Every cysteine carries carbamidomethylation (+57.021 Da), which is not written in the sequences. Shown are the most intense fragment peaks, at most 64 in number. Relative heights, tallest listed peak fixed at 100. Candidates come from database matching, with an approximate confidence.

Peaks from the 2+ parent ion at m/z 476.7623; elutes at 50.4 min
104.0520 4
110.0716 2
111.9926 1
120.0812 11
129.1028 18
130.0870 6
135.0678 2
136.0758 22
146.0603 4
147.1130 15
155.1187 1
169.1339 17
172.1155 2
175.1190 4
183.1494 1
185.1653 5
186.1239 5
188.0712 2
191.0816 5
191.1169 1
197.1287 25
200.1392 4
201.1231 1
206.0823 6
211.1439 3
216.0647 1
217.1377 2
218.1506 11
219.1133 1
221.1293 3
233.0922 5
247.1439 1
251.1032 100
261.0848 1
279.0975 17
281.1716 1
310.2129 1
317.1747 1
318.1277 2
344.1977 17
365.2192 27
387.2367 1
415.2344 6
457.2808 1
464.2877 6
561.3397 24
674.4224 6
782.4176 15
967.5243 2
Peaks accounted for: 147.11 -> y1 +K, 218.15 -> y2 +A, 365.22 -> y3 +F, 464.29 -> y4 +V, 561.34 -> y5 +P, 281.17 -> y5++, 674.42 -> y6 +L, 279.10 -> b2 +DY, 129.10 -> y1-H2O, 130.09 -> y1-NH3, 200.14 -> y2-H2O, 201.12 -> y2-NH3, 261.08 -> b2-H2O, 251.10 -> a2, 169.13 -> int PV-CO, 183.15 -> int LP-CO, 191.12 -> int FA-CO, 197.13 -> int PV, 211.14 -> int LP, 219.11 -> int FA, 247.14 -> int VF, 310.21 -> int LPV, 344.20 -> int PVF, 415.23 -> int PVFA, 457.28 -> int LPVF, 120.08 -> F immonium, 136.08 -> Y immonium
Possible peptides:
  DYLPVFAK, 0.99
Formula: C47H69N9O12; Calculated mass: 951.5066 Da; Intensity explained: 82%; Cleavages seen: 6 of 7; Order taken from the database: D1-Y2

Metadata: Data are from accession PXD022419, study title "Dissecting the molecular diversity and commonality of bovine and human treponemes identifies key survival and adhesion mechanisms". The sample: organism: Treponema pedis; material: cell pellet. Digestion of the proteins employed trypsin. What were the spectra measured on? Q Exactive.